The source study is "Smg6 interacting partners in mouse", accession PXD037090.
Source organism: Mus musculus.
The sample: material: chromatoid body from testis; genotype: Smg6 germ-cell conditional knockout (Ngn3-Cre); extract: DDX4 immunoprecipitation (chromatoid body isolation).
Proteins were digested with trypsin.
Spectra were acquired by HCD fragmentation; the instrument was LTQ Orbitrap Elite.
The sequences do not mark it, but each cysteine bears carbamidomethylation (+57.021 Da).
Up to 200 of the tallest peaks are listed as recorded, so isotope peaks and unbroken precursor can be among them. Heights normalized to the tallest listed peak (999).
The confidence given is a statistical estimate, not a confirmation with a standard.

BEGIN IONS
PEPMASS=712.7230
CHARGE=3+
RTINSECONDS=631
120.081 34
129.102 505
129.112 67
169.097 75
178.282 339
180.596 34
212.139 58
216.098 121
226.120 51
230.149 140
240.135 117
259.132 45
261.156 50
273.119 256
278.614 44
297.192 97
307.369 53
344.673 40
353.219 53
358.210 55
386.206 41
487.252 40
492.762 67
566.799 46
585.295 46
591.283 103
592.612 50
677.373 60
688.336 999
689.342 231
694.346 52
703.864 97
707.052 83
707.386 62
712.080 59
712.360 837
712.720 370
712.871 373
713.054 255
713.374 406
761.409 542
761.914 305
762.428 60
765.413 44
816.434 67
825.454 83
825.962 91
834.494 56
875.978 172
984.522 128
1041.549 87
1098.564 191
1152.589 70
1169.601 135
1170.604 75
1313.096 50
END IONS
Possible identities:
1) TNGLTKPAALAGGPAKPGGTGGSR [99%]
PTMs: none
Chemical formula: C90H154N30O30
Calculated mass: 2135.1447 Da
Matched intensity: 63%
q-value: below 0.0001
Protein's organism: Mus musculus
Precursor neutral mass: 2135.147 Da
Assignments: 129.112 imm R; 169.097 int PA; 212.139 int TK-H2O; 216.098 b_2; 226.120 int GPA; 230.149 int TK; 240.135 int PAA; 273.119 b_3; 297.192 int KPA; 344.673 y_8++; 353.219 int PAAL; 358.210 a_4; 386.206 b_4; 487.252 b_5; 492.762 y_11++; 585.295 y_14++; 591.283 y_7; 677.373 y_16++; 688.336 y_8; 689.342 y_8 iso1; 707.052 precursor-NH3+++; 707.386 precursor-NH3+++ iso1; 712.720 precursor+++; 713.054 precursor+++ iso1; 761.409 y_18++; 761.914 y_18++ iso1; 765.413 b_8-H2O; 816.434 y_9; 825.454 y_19++; 825.962 y_19++ iso1; 875.978 y_20++; 984.522 y_11; 1041.549 y_12; 1098.564 y_13; 1152.589 y_14-NH3; 1169.601 y_14; 1170.604 y_14 iso1